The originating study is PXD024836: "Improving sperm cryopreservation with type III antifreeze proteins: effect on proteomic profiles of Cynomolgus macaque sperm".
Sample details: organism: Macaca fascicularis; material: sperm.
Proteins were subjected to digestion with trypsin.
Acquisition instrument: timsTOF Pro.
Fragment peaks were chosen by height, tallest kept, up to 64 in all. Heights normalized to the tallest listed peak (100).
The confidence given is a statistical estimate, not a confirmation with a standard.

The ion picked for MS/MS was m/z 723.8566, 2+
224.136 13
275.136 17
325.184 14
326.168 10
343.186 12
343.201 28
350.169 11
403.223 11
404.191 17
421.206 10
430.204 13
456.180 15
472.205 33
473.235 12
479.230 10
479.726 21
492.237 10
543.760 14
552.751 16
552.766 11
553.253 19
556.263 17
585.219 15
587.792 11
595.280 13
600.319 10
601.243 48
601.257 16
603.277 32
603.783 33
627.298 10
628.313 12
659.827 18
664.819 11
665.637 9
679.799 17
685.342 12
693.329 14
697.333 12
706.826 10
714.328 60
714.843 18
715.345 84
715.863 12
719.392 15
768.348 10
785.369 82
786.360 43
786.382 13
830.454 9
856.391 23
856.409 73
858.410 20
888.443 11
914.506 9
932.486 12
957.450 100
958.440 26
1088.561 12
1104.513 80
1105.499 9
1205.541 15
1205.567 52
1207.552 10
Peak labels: 472.205 (y3 +HC[Carbamidomethyl]R), 601.257 (y4 +E), 714.328 (y5 +L), 785.369 (y6 +A), 856.409 (y7 +A), 957.450 (y8 +T), 479.230 (y8^2), 1104.513 (y9 +F), 552.766 (y9^2), 1205.567 (y10 +T), 603.277 (y10^2), 659.827 (y11^2 +L), 343.201 (b3 +QLT), 768.348 (y6-NH3), 543.760 (y9-H2O^2), 224.136 (b2-H2O), 325.184 (b3-H2O), 326.168 (b3-NH3), 473.235 (b4-NH3), 714.843 (precursor-H2O^2), 715.345 (precursor-NH3^2), 350.169 (TFT internal), 421.206 (TFTA internal), 603.783 (y10^2+i)
Putative peptide: QLTFTAALEHC[Carbamidomethyl]R, secure
Modified residues: carbamidomethylation on C11
Molecular formula: C62H99N19O19S
Share of listed intensity explained: 57%
Bonds covered: 9 of 11
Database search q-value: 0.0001
Specificity: one end was not made by the enzyme